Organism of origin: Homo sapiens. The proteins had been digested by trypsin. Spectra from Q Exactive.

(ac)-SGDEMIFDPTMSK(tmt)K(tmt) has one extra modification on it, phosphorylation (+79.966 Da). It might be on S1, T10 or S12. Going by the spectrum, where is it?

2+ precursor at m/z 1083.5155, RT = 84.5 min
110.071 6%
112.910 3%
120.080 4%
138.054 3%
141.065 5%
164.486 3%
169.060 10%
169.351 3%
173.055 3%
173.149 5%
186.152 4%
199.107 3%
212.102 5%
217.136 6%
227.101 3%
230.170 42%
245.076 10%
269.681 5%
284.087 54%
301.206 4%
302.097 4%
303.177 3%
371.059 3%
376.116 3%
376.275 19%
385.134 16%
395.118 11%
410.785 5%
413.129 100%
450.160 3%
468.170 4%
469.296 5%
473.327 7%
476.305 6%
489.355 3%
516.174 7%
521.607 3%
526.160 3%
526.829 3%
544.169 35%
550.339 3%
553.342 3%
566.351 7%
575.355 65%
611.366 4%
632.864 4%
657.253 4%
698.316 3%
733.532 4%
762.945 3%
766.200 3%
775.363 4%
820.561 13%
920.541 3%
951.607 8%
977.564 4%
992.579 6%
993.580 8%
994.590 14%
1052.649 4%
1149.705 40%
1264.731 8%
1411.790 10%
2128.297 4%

So it is S1: (ac)-S(ph)GDEMIFDPTMSK(tmt)K(tmt). A modification at S1 accounts for y6 at 1149.705, y7 at 1264.731 and y8 at 1411.790, whereas one at T10 does not. The observation of y3 at 820.561, y6 at 1149.705 and y8 at 1411.790 is consistent with S1 and inconsistent with S12.

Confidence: secure, 99%
Annotation: [(120.08, "Imm-F"), (169.06, "b2-H3PO4"), (173.06, "GD internal"), (199.11, "PT internal"), (230.17, "whole tag"), (245.08, "DE internal"), (284.09, "b3-H3PO4"), (302.10, "GDE internal"), (376.12, "DEM internal"), (376.28, "y1"), (413.13, "b4-H3PO4"), (544.17, "b5-H3PO4"), (632.86, "y7++"), (657.25, "b6-H3PO4"), (733.53, "y2"), (762.95, "y9++"), (820.56, "y3"), (951.61, "y4"), (1052.65, "y5"), (1149.71, "y6"), (1264.73, "y7"), (1411.79, "y8")]